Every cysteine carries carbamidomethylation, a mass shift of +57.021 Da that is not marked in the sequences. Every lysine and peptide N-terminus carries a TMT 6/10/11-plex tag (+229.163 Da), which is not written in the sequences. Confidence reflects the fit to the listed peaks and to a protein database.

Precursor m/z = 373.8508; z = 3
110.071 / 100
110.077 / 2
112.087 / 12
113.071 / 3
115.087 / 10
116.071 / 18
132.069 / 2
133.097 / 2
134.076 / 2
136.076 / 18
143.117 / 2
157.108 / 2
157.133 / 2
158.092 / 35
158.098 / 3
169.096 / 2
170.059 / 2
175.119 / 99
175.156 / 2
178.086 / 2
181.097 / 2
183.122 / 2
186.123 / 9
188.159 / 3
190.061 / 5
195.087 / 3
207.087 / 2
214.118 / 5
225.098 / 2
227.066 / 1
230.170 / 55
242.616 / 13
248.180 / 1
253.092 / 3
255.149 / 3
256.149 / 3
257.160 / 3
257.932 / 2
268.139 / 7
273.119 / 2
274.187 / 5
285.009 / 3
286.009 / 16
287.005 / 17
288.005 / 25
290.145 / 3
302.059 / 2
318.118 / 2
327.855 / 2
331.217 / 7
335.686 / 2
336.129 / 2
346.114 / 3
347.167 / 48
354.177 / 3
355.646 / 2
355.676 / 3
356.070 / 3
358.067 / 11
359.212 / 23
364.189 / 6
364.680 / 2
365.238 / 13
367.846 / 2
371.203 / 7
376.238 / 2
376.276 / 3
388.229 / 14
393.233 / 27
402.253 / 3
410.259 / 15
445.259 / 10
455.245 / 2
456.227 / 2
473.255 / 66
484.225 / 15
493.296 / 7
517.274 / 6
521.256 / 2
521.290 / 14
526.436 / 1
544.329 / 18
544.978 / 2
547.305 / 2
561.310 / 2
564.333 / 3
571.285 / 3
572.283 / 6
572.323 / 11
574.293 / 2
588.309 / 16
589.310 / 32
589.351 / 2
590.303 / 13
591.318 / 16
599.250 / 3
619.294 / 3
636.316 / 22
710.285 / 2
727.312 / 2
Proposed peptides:
- YQDHGDR [firm, 99%]
Chemical formula: C44[13C]4H71N14[15N]O16
Monoisotopic mass: 1118.5308 Da
Precursor mass error: -0.2 ppm
Intensity explained: 50%
Cleavages seen: 6 of 6
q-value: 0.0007
Neutral mass: 1118.531 Da
Stretches of unproven order: none
Identified fragments: imm. H 110.07, imm. R-NH3 112.09, imm. Y 136.08, y1-H2O 157.11, y1-NH3 158.09, y1 175.12, int. HG 195.09, int. DH-CO 225.10, cleaved tag 230.17, y4++ 242.62, int. DH 253.09, y2-NH3 273.12, y2 290.15, y3 347.17, y6-NH3++ 355.65, a1 365.24, precursor-H2O+++ 367.85, b1 393.23, y4 484.23, a2 493.30, b2 521.29, y5 599.25, b3-NH3 619.29, b3 636.32, y6-NH3 710.29, y6 727.31

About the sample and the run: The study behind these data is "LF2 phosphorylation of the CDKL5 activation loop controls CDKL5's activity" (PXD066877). Sample organism: Chlamydomonas reinhardtii. The study asks how the kinase CDKL5 (LF5) is activated by LF2 and how its loss changes cilia in Chlamydomonas. Purified flagella from wild type and lf5 mutant cells, along with CDKL5 mutant and rescued strains, were compared by TMT-labelled proteomics and phosphoproteomics. Each run holds a TMT mix of several strains. Recorded for this sample: method: TMT 6-plex, Q Exactive Plus. Proteins were cut into peptides with trypsin. MS2 fragmentation method: HCD.